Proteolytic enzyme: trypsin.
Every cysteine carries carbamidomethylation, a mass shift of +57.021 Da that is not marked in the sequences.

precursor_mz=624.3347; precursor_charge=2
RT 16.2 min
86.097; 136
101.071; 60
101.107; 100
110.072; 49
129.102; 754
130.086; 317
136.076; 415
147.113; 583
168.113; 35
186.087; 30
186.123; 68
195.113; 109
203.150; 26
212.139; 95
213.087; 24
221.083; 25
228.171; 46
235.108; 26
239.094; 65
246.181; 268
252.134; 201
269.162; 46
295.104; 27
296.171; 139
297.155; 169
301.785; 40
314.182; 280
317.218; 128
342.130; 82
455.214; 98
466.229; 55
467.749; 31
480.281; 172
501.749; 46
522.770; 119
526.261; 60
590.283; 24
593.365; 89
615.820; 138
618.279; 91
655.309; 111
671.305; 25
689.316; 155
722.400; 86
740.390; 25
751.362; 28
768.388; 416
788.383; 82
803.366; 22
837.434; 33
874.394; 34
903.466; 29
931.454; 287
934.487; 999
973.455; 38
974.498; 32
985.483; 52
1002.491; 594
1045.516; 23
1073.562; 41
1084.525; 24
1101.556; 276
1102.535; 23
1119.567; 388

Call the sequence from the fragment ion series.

Charge 2+ and m/z 624.3347 put the neutral mass of the precursor at 1246.655 Da.

Here is the y series, read from the C-terminus and starting from water plus a proton (19.018):
y1 147.113: +128.095 = K
y2 246.181: +99.068 = V
y3 317.218: +71.037 = A
y4 480.281: +163.063 = Y
y5 593.365: +113.084 = L/I
y6 722.400: +129.035 = E
y7 837.434: +115.034 = D
y8 934.487: +97.053 = P
y10 1119.567: +185.080 = a gap that could be A + N, or G + Q
Gap from the last y ion to MH+: 128.10 = K

For the b series, read from the N-terminus and start from a proton (1.007):
b2 186.123: +185.116 = a gap that could be G + K
b3 314.182: +128.059 = Q
b5 526.261: +212.079 = a gap that could be D + P
b6 655.309: +129.048 = E
b7 768.388: +113.079 = L/I
b8 931.454: +163.066 = Y
b9 1002.491: +71.037 = A
b10 1101.556: +99.065 = V
The last b ion falls 128.10 short of MH+ minus water, which corresponds to K

b 186.123 plus y 1119.567 differs from the neutral mass plus two protons by 57.02 = G

The spectrum matches KGQPDEIYAVK, whose calculated mass is 1246.656 Da. Note that the steps do not separate L from I.

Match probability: 99%
Fragment matches:
86.097,imm L/I
101.071,imm Q
101.107,a1
129.102,y1-H2O
130.086,y1-NH3
136.076,imm Y
147.113,y1
168.113,b2-H2O
186.087,int. GQ
186.123,b2
213.087,int. PD
228.171,y2-H2O
235.108,int. YA
246.181,y2
296.171,b3-H2O
297.155,b3-NH3
314.182,b3
317.218,y3
342.130,int. PDE
455.214,int. PDEI
466.229,b8^2
467.749,y8^2
480.281,y4
501.749,b9^2
522.770,y9-H2O^2
526.261,b5
593.365,y5
615.820,prec-NH3^2
618.279,int. PDEIY
655.309,b6
689.316,int. PDEIYA
722.400,y6
740.390,a7
751.362,b7-NH3
768.388,b7
837.434,y7
931.454,b8
934.487,y8
974.498,a9
1002.491,b9
1045.516,y9-NH3
1073.562,a10
1084.525,b10-NH3
1101.556,b10
1102.535,y10-NH3
1119.567,y10